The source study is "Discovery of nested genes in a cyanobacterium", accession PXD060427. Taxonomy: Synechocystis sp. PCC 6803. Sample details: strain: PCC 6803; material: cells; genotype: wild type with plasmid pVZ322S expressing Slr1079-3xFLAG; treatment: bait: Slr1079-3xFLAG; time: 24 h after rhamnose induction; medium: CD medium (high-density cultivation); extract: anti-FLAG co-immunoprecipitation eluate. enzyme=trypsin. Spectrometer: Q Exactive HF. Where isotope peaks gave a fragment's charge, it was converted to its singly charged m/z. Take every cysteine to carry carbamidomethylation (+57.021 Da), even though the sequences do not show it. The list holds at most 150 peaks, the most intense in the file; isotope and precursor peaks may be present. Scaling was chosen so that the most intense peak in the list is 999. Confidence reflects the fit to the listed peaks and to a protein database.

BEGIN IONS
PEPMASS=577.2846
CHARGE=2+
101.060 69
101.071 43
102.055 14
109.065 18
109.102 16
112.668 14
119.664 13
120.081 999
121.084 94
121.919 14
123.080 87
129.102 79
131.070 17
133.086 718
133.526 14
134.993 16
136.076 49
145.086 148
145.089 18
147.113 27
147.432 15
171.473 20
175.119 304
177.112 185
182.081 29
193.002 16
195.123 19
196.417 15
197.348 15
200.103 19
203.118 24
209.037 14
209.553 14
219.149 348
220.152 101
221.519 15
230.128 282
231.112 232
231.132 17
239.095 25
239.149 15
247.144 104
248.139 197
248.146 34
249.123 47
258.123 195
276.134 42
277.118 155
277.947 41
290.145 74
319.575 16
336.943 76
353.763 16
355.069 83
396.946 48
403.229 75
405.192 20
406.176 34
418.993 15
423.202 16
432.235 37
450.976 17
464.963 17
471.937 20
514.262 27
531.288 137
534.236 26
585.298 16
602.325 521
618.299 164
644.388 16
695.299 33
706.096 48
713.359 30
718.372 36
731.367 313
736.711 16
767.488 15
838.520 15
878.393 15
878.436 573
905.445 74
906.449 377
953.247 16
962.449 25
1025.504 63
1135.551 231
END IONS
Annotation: y1 +R 175.119, y2 +D 290.145, y3 +I 403.229, y4 +Q 531.288, y5 +A 602.325, y6 +E 731.367, y7 +F 878.436, y8 +F 1025.504, b2 +QF 276.134, b3 +F 423.202, y4-NH3 514.262, y5-NH3 585.298, y6-H2O 713.359, b2-H2O 258.123, b3-H2O 405.192, b3-NH3 406.176, b4-H2O 534.236, a1 101.071, a2 248.139, internal-AQ 200.103, internal-FE-CO 249.123, internal-FE 277.118, E immonium 102.055, F immonium 120.081, F immonium M+1 121.084
Peptide matches:
  QFFEAQIDR (firm)
Mods: none; Formula: C52H76N14O16; Calculated mass: 1152.5564 Da; Precursor error: -1.5 ppm; Matched intensity: 48%; Measured neutral mass: 1152.555 Da